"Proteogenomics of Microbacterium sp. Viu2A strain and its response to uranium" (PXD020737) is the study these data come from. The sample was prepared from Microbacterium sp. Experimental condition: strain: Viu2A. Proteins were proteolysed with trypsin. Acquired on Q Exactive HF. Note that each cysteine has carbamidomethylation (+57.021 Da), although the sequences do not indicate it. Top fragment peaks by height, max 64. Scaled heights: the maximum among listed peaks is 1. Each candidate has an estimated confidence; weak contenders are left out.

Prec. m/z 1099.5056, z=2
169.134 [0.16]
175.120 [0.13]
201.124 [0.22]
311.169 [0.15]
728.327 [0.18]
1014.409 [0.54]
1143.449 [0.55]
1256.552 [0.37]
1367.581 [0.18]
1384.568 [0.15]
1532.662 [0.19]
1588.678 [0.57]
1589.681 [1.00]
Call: DIAGGPVGFQIEGNDSTSYDR
Chance of being right: 0.90
Chemical formula: C93H140N26O36
Calculated monoisotopic mass: 2196.9924 Da
Intensity explained: 89%
Backbone bonds with an ion: 6 of 20
Observed mass: 2196.997 Da
Ion assignments: 175.12 [y1], 201.12 [a2], 311.17 [internal GGPV], 728.33 [y6], 1014.41 [y9], 1143.45 [y10], 1256.55 [y11], 1367.58 [y12-17], 1588.68 [y14], 1589.68 [y14 13C]